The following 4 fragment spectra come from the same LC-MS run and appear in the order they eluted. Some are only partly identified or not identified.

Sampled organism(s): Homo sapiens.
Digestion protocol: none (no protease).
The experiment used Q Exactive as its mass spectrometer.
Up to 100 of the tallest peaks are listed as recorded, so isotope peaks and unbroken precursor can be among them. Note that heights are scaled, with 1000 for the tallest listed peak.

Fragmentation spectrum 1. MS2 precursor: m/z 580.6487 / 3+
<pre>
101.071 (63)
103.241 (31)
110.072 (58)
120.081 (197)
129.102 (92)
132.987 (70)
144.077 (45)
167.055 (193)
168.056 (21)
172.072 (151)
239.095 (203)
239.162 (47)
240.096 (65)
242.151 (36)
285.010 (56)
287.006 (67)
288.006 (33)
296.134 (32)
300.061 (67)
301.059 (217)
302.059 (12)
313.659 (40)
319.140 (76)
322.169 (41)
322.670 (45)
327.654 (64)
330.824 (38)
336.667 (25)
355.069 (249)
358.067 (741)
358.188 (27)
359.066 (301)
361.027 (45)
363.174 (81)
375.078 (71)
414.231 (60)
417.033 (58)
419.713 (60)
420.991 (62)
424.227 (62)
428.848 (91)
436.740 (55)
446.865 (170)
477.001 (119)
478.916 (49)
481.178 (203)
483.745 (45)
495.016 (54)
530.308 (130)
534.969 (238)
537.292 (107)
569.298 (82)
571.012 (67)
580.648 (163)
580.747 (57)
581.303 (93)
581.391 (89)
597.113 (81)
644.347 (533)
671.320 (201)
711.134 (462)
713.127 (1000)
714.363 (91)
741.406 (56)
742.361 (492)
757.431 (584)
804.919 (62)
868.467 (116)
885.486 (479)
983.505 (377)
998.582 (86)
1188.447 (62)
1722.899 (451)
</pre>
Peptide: NGFKSHALQLNNRQI
Probability correct: 0.99
Peak annotations: 757.431: y6+ | 644.347: y5+ | 742.361: b7+ | 885.486: y7+ | 983.505: b9+ | 671.320: b6+ | 120.081: immonium F | 580.648: parent+++ | 172.072: b2+ | 530.308: y4+ | 868.467: y7-NH3+ | 714.363: a7+ | 998.582: y8+ | 363.174: b7-NH3++ | 319.140: b3+ | 327.654: b6-NH3++ | 101.071: immonium Q | 804.919: b14++ | 424.227: int KSHA | 419.713: b8-NH3++ | 110.072: immonium H | 144.077: a2+ | 483.745: b9-NH3++ | 242.151: y2-H2O+ | 296.134: int SHA

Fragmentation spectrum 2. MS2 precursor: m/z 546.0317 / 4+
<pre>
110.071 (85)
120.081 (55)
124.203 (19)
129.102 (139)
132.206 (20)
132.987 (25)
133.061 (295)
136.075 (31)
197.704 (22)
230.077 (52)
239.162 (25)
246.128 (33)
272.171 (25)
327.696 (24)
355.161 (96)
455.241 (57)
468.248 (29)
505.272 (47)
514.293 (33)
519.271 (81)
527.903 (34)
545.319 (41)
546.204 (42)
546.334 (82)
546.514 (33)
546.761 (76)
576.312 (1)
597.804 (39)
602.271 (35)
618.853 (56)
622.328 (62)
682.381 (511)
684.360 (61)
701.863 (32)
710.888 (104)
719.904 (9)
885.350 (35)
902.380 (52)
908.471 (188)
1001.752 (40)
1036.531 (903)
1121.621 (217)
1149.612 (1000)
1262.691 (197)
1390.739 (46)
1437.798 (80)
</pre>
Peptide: RQLFHPEQLITGKEDAANN
Probability correct: 0.55
Not ruled out: RQIFHPEQLITGKEDAANN [0.35]
Mass alone cannot separate the I and L versions.
Peak annotations, assuming the first: 1149.612: b9+ | 1036.531: b8+ | 682.381: b5+ | 133.061: y1+ | 1121.621: a9+ | 1262.691: b10+ | 908.471: b7+ | 710.888: b12++ | 355.161: int PEQ | 110.071: immonium H | 120.081: immonium F | 902.380: y9-NH3+ | 230.077: y2-NH3+ | 468.248: int PEQL

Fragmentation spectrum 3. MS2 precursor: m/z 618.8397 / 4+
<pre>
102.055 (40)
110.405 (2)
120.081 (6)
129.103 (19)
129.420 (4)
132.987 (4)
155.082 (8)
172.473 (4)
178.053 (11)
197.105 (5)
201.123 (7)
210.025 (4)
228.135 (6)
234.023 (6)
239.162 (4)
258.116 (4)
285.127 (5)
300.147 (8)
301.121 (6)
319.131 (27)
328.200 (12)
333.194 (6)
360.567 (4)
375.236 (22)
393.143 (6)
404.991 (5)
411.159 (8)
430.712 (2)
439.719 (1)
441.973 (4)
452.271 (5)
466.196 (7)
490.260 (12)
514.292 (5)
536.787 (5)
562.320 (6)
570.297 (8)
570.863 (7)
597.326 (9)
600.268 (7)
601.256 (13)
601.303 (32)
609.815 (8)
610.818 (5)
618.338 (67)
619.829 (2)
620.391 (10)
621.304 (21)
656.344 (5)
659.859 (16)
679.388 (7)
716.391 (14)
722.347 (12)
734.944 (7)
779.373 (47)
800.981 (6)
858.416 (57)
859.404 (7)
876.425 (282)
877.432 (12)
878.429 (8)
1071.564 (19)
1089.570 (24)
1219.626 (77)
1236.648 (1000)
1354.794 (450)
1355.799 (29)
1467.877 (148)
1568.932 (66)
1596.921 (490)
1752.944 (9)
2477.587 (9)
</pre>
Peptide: GRKYVPRAVLVDLEPGTMDSIR
Probability correct: 0.90
Peak annotations: 1596.921: b14+ | 1354.794: b12+ | 876.425: y8+ | 1467.877: b13+ | 1568.932: a14+ | 858.416: y8-H2O+ | 779.373: y7+ | 102.055: immonium E | 1355.799: b12+ isotope | 375.236: y3+ | 621.304: y5+ | 490.260: y4+ | 877.432: y8+ isotope | 722.347: y6+ | 878.429: y8+ 2nd isotope | 155.082: int PG | 201.123: int SI | 859.404: y8-NH3+ | 452.271: b12+++ | 197.105: b2-NH3+

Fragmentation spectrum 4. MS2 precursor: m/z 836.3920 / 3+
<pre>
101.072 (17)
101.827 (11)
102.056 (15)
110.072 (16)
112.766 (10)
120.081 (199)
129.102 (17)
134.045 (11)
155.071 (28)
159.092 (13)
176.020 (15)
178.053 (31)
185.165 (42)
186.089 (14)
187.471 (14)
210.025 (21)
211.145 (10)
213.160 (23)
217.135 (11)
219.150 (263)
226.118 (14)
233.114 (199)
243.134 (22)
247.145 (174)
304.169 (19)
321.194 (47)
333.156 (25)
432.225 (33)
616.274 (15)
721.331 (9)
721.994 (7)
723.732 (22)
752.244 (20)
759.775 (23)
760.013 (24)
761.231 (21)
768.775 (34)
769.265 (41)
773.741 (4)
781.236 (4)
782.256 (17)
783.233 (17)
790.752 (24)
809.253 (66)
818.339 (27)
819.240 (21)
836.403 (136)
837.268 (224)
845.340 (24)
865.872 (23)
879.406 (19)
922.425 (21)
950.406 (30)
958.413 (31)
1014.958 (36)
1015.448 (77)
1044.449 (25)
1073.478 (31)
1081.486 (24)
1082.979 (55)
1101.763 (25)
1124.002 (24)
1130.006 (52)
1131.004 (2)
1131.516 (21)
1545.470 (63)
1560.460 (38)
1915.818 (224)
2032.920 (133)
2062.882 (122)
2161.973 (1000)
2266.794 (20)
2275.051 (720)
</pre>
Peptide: VFGQSGAGNNWAKGHYTEGAELVD
Probability correct: 0.90
Peak annotations: 2161.973: b21+ | 2275.051: b22+ | 219.150: a2+ | 120.081: immonium F | 233.114: y2+ | 247.145: b2+ | 2032.920: b20+ | 185.165: int LV-CO | 432.225: b4+ | 333.156: int FGQ | 1081.486: b21++ | 213.160: int LV | 243.134: int EL | 922.425: y17-NH3++ | 879.406: b17-H2O++ | 304.169: b3+ | 101.072: immonium Q | 110.072: immonium H | 102.056: immonium E | 186.089: int GQ | 159.092: immonium W | 134.045: y1+